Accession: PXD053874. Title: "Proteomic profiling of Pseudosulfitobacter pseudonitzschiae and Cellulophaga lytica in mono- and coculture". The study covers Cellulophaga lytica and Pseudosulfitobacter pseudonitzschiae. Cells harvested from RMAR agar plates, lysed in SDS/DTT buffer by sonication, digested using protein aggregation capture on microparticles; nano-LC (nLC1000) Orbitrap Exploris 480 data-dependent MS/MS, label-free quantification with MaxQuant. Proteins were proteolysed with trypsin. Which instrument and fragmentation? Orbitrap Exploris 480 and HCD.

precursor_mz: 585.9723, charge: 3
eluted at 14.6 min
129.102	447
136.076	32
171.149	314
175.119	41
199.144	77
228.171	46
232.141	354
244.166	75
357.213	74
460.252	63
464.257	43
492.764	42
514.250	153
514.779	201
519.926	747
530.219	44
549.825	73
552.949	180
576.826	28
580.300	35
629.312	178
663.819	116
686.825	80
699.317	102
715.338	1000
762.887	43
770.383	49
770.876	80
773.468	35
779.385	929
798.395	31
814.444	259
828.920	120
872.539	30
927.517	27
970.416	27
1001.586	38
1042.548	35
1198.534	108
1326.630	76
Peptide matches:
  VVKGDNDTPRVDIDGR (almost certain, 99%)
Mods: none | Molecular formula: C72H122N24O27 | Error: +2.2 ppm | Bonds covered: 10 of 15 | Precursor neutral mass: 1754.895 Da | Residues the ladder does not order: N6-D7, P9-D12, I13-D14
Peaks accounted for: y13++ = 715.338, y14++ = 779.385, y14+++ = 519.926, y2 = 232.141, a2 = 171.149, y9++ = 514.779, y15+++ = 552.949, y11++ = 629.312, y15++ = 828.920, y12++ = 686.825, y14-NH3++ = 770.876, b2 = 199.144, y4 = 460.252, y14-H2O++ = 770.383, int VK = 228.171, y8++ = 464.257, b14++ = 762.887, y1 = 175.119, prec-NH3+++ = 580.300